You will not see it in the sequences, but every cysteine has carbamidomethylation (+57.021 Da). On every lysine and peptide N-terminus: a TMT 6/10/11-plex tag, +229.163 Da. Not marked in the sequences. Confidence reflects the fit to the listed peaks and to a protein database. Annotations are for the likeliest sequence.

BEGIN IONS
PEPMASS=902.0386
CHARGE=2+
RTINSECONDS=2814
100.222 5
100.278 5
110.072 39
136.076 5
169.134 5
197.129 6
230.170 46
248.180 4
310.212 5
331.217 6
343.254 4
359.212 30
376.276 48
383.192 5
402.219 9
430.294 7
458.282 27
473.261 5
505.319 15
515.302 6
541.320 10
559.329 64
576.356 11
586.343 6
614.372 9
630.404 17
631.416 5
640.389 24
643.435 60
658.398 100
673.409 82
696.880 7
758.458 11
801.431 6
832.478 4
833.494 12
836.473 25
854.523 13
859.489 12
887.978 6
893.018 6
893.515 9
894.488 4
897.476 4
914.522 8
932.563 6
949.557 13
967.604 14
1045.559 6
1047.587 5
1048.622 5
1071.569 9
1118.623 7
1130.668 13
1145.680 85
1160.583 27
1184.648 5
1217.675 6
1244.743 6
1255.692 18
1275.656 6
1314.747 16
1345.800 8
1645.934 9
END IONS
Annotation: y1+ +K 376.276 | y2+ +E 505.319 | y3+ +A 576.356 | y4+ +P 673.409 | y5+ +Y 836.473 | y6+ +L 949.557 | y7+ +V 1048.622 | y8+ +P 1145.680 | y9+ +V 1244.743 | y10+ +T 1345.800 | b1+ +E 359.212 | b2+ +V 458.282 | b3+ +T 559.329 | b4+ +V 658.398 | b6+ +PV 854.523 | b7+ +L 967.604 | b8+ +Y 1130.668 | b3-H2O+ 541.320 | b4-H2O+ 640.389 | a1+ 331.217 | a4+ 630.404 | internal-VP-CO 169.134 | internal-VP 197.129 | internal-PVL 310.212 | immonium Y 136.076 | whole tag 230.170
Candidate: EVTVPVLYPAEK 99%
Chemical formula: C79[13C]8H141N15[15N]2O23 | Calculated monoisotopic mass: 1802.0595 Da | Precursor error: +1.7 ppm | Share of listed intensity explained: 64% | Backbone bonds with an ion: 11 of 11 | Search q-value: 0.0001 | Source protein: Cell surface glycoprotein MUC18 (Mcam, Q9EPF2) | Protein's organism: Rattus norvegicus | Measured neutral mass: 1802.063 Da | Order taken from the database: none

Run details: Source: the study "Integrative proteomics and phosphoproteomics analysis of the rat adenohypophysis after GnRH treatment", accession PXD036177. Taxon: Rattus norvegicus. Experimental condition: material: adenohypophysis; multiplexed conditions: negative control and GnRH (gonadorelin) treated. Digestion: trypsin. Fragmentation by HCD; spectra measured on Q Exactive HF.